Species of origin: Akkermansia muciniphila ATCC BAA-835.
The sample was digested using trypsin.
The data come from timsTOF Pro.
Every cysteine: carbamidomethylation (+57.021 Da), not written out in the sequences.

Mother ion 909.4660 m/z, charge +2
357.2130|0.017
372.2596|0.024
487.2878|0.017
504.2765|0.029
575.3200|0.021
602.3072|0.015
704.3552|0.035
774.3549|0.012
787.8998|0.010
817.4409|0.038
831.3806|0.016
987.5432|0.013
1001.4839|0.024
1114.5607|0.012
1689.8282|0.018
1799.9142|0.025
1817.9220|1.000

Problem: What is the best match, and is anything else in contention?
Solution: KDIFAELGLGGDDDKPK
Est. probability: 0.99
Other contenders: none

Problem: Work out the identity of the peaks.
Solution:
372.26 → y3
487.29 → y4
602.31 → y5
774.35 → y7
831.38 → y8
1001.48 → y10
1114.56 → y11
1689.83 → y16
357.21 → b3
504.28 → b4
575.32 → b5
704.36 → b6
817.44 → b7
987.54 → b9
787.90 → b15^2
1817.92 → parent

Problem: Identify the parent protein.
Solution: Small ribosomal subunit protein uS11 (rpsK, B2UNG4), residues 44 to 60.

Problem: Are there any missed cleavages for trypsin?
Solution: 1 left uncut: after K1.

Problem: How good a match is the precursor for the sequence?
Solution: The calculated m/z is 909.4676, so the error is -1.8 ppm.